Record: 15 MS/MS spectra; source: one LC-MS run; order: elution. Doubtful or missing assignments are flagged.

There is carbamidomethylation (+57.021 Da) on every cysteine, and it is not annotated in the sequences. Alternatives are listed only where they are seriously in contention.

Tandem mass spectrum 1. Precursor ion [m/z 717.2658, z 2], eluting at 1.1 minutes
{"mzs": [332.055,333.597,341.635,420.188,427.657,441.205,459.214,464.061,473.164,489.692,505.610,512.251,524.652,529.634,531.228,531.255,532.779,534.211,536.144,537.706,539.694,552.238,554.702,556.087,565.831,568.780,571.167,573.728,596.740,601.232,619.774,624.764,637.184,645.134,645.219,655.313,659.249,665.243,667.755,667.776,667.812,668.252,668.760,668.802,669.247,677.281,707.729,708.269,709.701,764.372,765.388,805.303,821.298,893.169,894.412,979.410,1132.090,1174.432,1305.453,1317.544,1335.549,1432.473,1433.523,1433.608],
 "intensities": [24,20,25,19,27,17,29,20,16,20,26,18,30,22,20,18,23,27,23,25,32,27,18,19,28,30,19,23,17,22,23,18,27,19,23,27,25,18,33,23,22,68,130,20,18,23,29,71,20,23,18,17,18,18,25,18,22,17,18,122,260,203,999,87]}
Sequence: KSDGACDSPS[Phospho]SDK
Estimated confidence: long shot
Close rivals: KSDGACDSPSS[Phospho]DK, long shot; KSDGACDS[Phospho]PSSDK, long shot
Observed mass: 1432.517 Da
Annotated peaks, taking the likeliest candidate: 441.21 [b5-H2O], 459.21 [b5], 537.71 [b11-H3PO4++], 601.23 [b6-H2O], 708.27 [parent-H2O++], 821.30 [b8], 1305.45 [y12], 1433.52 [parent]

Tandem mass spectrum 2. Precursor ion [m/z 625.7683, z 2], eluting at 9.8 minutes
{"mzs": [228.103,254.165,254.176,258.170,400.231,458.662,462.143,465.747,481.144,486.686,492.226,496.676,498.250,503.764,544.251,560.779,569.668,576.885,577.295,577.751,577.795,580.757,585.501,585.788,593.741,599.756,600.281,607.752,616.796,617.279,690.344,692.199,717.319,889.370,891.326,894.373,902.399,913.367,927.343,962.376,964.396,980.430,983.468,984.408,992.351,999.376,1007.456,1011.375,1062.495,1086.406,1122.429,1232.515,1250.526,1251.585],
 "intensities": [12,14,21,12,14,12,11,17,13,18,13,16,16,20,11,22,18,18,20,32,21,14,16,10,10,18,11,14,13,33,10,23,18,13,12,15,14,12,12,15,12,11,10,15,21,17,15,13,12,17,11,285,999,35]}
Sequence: RPSSMY[Phospho]STGGK
Estimated confidence: toss-up
Close rivals: RPSSMYS[Phospho]TGGK, long shot
Observed mass: 1249.522 Da
Annotated peaks, taking the likeliest candidate: 254.17 [b2], 486.69 [b8-H2O++], 1086.41 [b10-H2O], 1250.53 [parent]

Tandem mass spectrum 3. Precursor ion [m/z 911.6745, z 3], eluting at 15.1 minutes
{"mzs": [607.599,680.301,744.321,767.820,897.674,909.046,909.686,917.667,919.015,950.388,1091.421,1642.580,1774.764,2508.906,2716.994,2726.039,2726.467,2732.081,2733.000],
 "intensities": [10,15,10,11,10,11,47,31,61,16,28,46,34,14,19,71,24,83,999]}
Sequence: SHTGERPY[Phospho]ACDQCPY[Phospho]ACAQSSK
Estimated confidence: toss-up
Close rivals: S[Phospho]HTGERPYACDQCPY[Phospho]ACAQSSK, long shot
Observed mass: 2732.002 Da
Annotated peaks, taking the likeliest candidate: 680.30 [y6], 1091.42 [y9], 1642.58 [b13], 2508.91 [y20], 2733.00 [parent]

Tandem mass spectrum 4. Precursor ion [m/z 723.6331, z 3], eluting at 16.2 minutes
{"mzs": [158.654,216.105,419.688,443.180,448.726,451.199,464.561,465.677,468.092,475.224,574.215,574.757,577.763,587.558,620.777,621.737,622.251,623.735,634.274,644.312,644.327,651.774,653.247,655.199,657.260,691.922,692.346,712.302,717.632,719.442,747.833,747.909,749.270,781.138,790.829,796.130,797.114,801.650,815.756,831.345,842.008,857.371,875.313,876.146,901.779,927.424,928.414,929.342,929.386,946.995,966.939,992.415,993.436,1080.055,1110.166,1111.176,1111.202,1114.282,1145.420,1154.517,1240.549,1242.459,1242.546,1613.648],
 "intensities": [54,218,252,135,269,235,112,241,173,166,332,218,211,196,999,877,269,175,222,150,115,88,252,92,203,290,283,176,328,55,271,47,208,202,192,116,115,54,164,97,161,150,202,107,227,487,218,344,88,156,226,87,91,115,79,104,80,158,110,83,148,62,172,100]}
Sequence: SRSEPSPDAPESPSSCS[Phospho]PSK
Estimated confidence: toss-up
Close rivals: SRSEPSPDAPESPSSCSPS[Phospho]K, toss-up; SRSEPSPDAPESPSS[Phospho]CSPSK, long shot
Observed mass: 2167.877 Da
Annotated peaks, taking the likeliest candidate: 419.69 [b8-H2O++], 443.18 [b4-NH3], 620.78 [b12++], 621.74 [y11++], 644.31 [b6], 657.26 [y12++], 717.63 [parent-H2O+++], 747.83 [b15-NH3++], 927.42 [b9], 929.34 [y8], 1145.42 [y10], 1240.55 [b12], 1242.46 [y11]

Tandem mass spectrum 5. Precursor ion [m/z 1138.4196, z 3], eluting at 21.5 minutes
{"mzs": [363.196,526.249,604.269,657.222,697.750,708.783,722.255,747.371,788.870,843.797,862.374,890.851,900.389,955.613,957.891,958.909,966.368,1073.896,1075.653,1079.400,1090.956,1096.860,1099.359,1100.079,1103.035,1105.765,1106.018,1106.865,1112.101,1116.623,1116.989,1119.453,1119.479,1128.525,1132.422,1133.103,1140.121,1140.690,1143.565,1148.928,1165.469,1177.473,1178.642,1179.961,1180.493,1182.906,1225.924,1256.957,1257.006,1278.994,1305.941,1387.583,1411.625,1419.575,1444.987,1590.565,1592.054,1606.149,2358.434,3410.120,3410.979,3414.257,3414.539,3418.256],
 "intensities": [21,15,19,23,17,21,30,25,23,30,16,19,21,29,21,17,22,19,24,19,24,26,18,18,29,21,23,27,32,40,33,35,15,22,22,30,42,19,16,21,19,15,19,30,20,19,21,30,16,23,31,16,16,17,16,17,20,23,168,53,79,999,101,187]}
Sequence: unassigned
Observed mass: 3412.237 Da

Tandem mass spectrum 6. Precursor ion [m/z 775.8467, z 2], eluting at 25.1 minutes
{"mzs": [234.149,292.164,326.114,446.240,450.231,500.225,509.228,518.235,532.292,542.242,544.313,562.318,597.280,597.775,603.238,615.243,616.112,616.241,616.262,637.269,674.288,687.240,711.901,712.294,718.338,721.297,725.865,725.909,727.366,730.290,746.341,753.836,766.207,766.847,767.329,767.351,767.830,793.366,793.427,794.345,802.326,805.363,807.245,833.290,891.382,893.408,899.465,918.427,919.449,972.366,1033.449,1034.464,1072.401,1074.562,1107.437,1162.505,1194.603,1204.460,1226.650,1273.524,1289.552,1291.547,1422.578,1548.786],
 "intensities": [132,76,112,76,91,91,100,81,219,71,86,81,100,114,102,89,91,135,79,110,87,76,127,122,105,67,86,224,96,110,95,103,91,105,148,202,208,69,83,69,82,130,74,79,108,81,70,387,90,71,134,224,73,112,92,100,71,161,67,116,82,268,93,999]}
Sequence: KMEEDIY[Phospho]TNLSK
Estimated confidence: near certain
Precursor mass error: +3.4 ppm
Share of listed intensity explained: 33%
Observed mass: 1549.679 Da
Annotated peaks: 234.15 [y2], 500.23 [b4-H2O], 518.24 [b4], 544.31 [y5-H2O], 562.32 [y5], 615.24 [b5-H2O], 637.27 [y10-H2O++], 746.34 [b6], 766.85 [parent-H2O++], 767.33 [parent-NH3++], 767.83 [parent-NH3++ isotope], 805.36 [y6], 918.43 [y7], 1033.45 [y8], 1072.40 [b8-H2O], 1162.51 [y9], 1204.46 [b9], 1273.52 [y10-H2O], 1291.55 [y10], 1422.58 [y11]

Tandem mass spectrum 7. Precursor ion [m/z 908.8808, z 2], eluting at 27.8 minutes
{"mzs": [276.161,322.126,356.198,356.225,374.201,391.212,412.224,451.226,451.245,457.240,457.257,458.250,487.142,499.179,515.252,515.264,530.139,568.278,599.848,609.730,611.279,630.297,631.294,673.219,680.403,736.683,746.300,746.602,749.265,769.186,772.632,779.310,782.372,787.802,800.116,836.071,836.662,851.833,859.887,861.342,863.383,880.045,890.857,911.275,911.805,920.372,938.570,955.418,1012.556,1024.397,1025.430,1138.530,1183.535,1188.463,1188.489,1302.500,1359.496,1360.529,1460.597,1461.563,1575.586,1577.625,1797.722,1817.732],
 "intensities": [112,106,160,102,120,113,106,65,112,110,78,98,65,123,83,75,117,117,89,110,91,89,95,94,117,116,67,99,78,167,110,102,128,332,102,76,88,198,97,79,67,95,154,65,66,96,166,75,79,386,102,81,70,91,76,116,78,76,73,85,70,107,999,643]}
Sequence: IQNTGDYYDLY[Phospho]GGEK selected as M+1
Estimated confidence: very likely
Share of listed intensity explained: 23%
Observed mass: 1815.747 Da (M+1 peak)
Annotated peaks: 356.20 [b3], 457.24 [b4], 499.18 [internal GDYY], 611.28 [b6-H2O], 746.30 [y6], 787.80 [y13++], 851.83 [y14++], 861.34 [y7], 955.42 [b8], 1024.40 [y8], 1183.54 [b10], 1302.50 [y10], 1359.50 [y11]

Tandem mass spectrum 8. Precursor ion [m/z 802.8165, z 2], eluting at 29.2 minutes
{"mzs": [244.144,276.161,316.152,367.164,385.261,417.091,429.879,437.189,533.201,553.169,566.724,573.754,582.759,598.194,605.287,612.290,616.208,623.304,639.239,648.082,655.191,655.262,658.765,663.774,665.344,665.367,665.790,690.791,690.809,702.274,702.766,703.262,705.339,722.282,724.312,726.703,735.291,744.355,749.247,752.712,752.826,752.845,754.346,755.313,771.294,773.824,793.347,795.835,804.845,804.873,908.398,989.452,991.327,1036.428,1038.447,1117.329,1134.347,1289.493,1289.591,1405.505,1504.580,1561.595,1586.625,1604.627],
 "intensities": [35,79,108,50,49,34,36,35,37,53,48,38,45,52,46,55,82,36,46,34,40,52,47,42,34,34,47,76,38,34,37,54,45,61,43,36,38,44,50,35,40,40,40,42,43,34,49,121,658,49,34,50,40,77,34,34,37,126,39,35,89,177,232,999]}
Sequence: TVDGY[Phospho]MNEDDLPR
Estimated confidence: very likely
Precursor mass error: -2.6 ppm
Share of listed intensity explained: 12%
Observed mass: 1603.618 Da
Annotated peaks: 316.15 [b3], 385.26 [y3], 598.19 [b5-H2O], 616.21 [b5], 702.77 [y11++], 703.26 [y11++ isotope], 744.36 [y6], 989.45 [y8], 1289.49 [y10]

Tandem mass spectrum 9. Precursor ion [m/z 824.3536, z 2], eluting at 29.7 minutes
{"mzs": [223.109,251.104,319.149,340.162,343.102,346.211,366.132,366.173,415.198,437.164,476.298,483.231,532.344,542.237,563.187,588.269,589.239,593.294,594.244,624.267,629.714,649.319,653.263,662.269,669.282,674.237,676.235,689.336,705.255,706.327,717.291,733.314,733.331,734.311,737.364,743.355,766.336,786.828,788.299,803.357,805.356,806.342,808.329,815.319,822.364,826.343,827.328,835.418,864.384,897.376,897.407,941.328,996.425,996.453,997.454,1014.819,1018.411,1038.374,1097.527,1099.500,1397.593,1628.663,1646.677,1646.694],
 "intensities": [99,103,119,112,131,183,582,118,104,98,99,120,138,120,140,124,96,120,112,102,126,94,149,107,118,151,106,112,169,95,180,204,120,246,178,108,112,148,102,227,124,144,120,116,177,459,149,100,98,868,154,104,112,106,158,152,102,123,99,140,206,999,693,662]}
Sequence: SYDANTVASFY[Phospho]TTK
Estimated confidence: very likely
Precursor mass error: +3.7 ppm
Share of listed intensity explained: 28%
Observed mass: 1646.693 Da
Annotated peaks: 223.11 [a2], 251.10 [b2], 366.13 [b3], 437.16 [b4], 733.31 [b7-H2O], 734.31 [b7-NH3], 808.33 [y6-H2O], 822.36 [b8], 826.34 [y6], 897.38 [y7], 996.45 [y8], 1397.59 [y12]

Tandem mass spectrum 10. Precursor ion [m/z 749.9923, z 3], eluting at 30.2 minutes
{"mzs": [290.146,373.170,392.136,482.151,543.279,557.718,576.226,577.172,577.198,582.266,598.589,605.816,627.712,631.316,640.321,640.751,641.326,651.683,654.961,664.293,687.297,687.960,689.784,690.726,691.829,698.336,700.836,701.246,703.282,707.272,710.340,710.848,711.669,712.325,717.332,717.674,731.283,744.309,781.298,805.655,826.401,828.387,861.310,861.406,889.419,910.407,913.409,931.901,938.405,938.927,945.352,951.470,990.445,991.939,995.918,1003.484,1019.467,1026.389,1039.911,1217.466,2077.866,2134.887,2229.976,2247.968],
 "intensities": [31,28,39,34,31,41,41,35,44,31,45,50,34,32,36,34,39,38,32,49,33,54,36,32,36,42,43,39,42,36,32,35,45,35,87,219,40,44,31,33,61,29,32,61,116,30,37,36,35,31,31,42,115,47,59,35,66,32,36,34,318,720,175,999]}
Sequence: IGSDGSQEDAKEDGFGS[Phospho]EVIK
Estimated confidence: toss-up
Close rivals: IGSDGS[Phospho]QEDAKEDGFGSEVIK, toss-up
Observed mass: 2246.955 Da
Annotated peaks, taking the likeliest candidate: 373.17 [b4], 631.32 [y12-H3PO4++], 712.33 [y6], 717.33 [parent-H3PO4+++], 744.31 [parent-NH3+++], 889.42 [y17-H3PO4++], 938.41 [y17++], 945.35 [b18++], 990.45 [y19-H3PO4++], 995.92 [y18++], 2077.87 [y19], 2134.89 [y20], 2247.97 [parent]

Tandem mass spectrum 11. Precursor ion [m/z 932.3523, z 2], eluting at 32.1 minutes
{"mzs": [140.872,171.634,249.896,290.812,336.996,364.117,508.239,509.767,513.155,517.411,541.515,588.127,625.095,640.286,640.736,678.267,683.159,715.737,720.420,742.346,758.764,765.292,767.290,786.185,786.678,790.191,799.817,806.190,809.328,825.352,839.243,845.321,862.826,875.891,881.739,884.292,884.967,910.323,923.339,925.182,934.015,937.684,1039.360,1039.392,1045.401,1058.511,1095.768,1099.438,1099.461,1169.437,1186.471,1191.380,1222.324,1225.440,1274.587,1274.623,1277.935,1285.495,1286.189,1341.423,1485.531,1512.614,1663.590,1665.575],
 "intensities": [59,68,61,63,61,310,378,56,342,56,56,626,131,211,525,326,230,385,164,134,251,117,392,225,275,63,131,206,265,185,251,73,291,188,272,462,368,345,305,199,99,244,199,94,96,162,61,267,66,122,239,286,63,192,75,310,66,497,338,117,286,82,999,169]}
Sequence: TVFY[Phospho]SSCNDAMEMTK
Estimated confidence: very likely
Precursor mass error: -1.4 ppm
Share of listed intensity explained: 27%
Observed mass: 1862.690 Da
Annotated peaks: 508.24 [y4], 678.27 [b5], 758.76 [y12++], 765.29 [b6], 825.35 [y7], 923.34 [parent-H2O++], 1039.36 [b8], 1099.44 [y9], 1169.44 [y10-NH3], 1186.47 [y10], 1225.44 [b10], 1485.53 [b12], 1663.59 [y13]

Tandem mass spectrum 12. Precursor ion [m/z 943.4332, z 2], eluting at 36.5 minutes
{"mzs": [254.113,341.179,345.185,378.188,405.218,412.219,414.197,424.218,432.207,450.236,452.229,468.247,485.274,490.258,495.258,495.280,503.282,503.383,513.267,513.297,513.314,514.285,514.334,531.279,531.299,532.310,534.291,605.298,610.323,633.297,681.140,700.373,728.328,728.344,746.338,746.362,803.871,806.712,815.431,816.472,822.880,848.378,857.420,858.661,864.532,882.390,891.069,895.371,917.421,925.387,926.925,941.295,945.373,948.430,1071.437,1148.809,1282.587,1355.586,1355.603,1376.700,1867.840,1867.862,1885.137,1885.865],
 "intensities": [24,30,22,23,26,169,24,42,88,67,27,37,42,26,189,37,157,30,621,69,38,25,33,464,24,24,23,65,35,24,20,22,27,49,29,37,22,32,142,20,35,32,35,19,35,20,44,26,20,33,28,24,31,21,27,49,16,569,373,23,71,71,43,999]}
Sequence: TAATSVPAY[Phospho]EPLDSLDR
Estimated confidence: very likely
Precursor mass error: +0.6 ppm
Share of listed intensity explained: 59%
Observed mass: 1884.852 Da
Annotated peaks: 414.20 [b5-H2O], 432.21 [b5], 490.26 [y4], 503.28 [a6], 513.27 [b6-H2O], 531.28 [b6], 605.30 [y5], 610.32 [b7-H2O], 700.37 [y6-H2O], 815.43 [y7], 848.38 [y15-H2O++], 1071.44 [b10], 1355.59 [y11], 1885.87 [parent]

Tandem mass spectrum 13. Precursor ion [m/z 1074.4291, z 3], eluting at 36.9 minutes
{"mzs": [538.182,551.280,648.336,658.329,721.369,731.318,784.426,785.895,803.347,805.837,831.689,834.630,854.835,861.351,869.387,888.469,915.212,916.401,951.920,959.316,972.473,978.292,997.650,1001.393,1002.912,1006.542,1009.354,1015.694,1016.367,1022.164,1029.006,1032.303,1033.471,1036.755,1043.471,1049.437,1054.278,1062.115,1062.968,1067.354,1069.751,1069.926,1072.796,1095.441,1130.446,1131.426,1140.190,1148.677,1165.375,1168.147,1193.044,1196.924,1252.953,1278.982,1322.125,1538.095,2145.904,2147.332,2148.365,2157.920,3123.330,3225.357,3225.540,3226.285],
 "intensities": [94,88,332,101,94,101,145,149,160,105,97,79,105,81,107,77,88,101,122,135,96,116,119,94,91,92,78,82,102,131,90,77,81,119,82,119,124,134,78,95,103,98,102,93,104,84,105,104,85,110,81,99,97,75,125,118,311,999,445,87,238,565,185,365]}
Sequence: QREMLMEDVGS[Phospho]EEEQEEEDEAPFQEK
Estimated confidence: toss-up
Observed mass: 3220.265 Da
Annotated peaks: 551.28 [y4], 648.34 [y5], 658.33 [b5], 731.32 [y12-NH3++], 1278.98 [b21-NH3++], 1538.10 [b25++]

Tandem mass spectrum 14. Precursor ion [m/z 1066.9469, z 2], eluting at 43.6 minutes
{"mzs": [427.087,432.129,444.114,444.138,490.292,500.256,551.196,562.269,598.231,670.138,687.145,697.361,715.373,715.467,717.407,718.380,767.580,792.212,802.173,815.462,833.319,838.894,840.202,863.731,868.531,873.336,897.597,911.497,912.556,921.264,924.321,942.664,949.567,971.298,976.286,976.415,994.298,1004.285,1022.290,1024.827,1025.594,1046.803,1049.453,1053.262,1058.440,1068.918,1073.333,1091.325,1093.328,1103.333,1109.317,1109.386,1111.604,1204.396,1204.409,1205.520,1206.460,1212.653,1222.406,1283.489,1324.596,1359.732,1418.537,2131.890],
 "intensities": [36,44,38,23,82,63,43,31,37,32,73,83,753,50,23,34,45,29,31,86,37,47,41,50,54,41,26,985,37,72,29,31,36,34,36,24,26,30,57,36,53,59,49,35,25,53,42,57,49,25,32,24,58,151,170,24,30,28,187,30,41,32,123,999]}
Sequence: Y[Phospho]AEY[Phospho]SFTSLPVPESNLR
Estimated confidence: very likely
Precursor mass error: -5.3 ppm
Share of listed intensity explained: 48%
Observed mass: 2131.879 Da
Annotated peaks: 444.11 [b3], 687.15 [b4], 697.36 [y6-H2O], 715.37 [y6], 911.50 [y8], 994.30 [a7], 1004.29 [b7-H2O], 1022.29 [b7], 1058.44 [parent-NH3++], 1091.33 [b8-H2O], 1109.32 [b8], 1111.60 [y10], 1204.40 [b9-H2O], 1212.65 [y11], 1222.41 [b9], 1359.73 [y12], 1418.54 [b11]

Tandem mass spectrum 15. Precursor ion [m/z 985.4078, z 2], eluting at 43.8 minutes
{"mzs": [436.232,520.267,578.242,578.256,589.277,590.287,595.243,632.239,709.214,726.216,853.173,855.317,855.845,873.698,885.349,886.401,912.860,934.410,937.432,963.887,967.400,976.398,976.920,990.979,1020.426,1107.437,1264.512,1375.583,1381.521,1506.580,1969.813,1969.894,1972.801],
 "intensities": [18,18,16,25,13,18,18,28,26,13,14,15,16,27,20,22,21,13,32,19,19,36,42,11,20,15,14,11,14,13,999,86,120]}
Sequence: TTGFGMIY[Phospho]DSLDY[Phospho]AKK
Estimated confidence: toss-up
Close rivals: TTGFGMIYDS[Phospho]LDY[Phospho]AKK, long shot
Observed mass: 1968.801 Da
Annotated peaks, taking the likeliest candidate: 589.28 [y4], 595.24 [b6], 855.85 [y13++], 886.40 [y7-H2O], 976.40 [parent-H2O++], 1375.58 [y10], 1381.52 [b12], 1506.58 [y11]

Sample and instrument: Sample from Homo sapiens. Recorded for this sample: strain: HEK293T; material: cell lysate; extract: TiO2 phosphopeptide enrichment. Peptides were generated by digestion with trypsin.